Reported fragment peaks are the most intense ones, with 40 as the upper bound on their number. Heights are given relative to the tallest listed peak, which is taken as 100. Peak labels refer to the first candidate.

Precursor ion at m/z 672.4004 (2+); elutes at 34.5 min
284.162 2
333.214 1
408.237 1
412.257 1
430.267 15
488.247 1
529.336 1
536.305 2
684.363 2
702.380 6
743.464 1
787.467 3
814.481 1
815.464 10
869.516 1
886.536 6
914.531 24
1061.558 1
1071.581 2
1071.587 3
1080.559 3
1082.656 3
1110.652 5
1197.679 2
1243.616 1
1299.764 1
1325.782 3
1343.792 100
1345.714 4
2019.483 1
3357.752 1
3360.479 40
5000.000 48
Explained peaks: y3 +VSK 333.214, y4 +P 430.267, y5 +V 529.336, y7 +TI 743.464, b4 488.247, b6 +LT 702.380, b7 +I 815.464, b7++ 408.237, b8 +V 914.531, b10 +PV 1110.652, b11 +S 1197.679, y4-H2O 412.257, b6-H2O 684.363, a7 787.467, a8 886.536, a10 1082.656, p 1343.792, internal-PVS 284.162
Call: TRTELTIVPVSK [99%]
Modified residues: none | Chemical formula: C59H106N16O19 | Calculated mass: 1342.7820 Da | Precursor error: +3.1 ppm | Matched intensity: 62% | Bonds covered: 8 of 11 | Precursor neutral mass: 1342.786 Da | Residues the ladder does not order: T1-E4

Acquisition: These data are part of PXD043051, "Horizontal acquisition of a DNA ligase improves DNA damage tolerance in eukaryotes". The sample originates from Adineta vaga. Conditions of this sample: material: whole animal soluble protein extract. Cleavage enzyme: trypsin. For these measurements the instrument was timsTOF Pro.